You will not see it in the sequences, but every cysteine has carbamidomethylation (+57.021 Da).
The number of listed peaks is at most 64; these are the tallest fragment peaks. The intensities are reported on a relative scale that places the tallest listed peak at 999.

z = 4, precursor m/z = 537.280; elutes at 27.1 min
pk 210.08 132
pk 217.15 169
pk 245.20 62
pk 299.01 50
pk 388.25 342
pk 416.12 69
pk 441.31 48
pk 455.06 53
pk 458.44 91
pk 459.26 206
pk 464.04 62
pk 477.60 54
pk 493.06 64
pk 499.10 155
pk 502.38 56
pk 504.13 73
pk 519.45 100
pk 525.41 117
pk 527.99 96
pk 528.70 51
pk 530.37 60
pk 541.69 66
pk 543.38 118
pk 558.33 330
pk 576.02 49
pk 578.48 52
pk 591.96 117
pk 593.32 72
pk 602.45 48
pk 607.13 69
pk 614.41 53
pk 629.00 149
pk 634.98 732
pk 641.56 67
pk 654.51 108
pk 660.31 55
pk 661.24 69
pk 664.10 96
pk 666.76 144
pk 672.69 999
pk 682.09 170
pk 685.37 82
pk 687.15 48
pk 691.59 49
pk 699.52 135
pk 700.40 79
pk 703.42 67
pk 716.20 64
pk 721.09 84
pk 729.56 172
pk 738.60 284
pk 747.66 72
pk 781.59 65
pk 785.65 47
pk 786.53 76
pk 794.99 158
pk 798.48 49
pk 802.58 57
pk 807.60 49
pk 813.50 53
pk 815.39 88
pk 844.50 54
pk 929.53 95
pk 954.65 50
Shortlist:
1. MLEGREVNKGTEMIVAPGSK (near certain)
Modifications: none | Elemental formula: C90H156N26O30S2 | Calculated mass: 2145.0922 Da | Intensity explained: 52% | Precursor neutral mass: 2145.091 Da | Order not fixed by the main ion series: M1-L2, G4-V7, K9-E12, P17-K20
Assignments:
| m/z | ion |
|---|---|
| 388.25 | y(4) |
| 459.26 | y(5) |
| 558.33 | y(6) |
| 802.58 | y(8) |
| 591.96 | y(17)+++ |
| 634.98 | y(18)+++ |
| 245.20 | b(2) |
| 815.39 | b(7) |
| 929.53 | b(8) |
| 738.60 | b(13)++ |
| 794.99 | b(14)++ |
| 844.50 | b(15)++ |
| 441.31 | y(5)-H2O |
| 798.48 | b(7)-NH3 |
| 729.56 | b(13)-H2O++ |
| 217.15 | a(2) or y(2)-NH3 |
| 672.69 | b(12)++ or y(19)+++ |

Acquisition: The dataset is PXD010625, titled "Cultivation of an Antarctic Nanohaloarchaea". Recorded for this sample: run type: fraction series; organism: Candidatus Nanohaloarchaeum antarcticus with Halorubrum lacusprofundi (enrichment co-culture); material: cells (whole cell protein extract); extract: SDS-PAGE gel slice, in-gel trypsin digest; fraction: gel slice 175-315 kDa. Digestion protease: trypsin. Acquisition was done on Orbitrap Fusion Lumos. The fragment scans are low resolution (about ±0.5 m/z).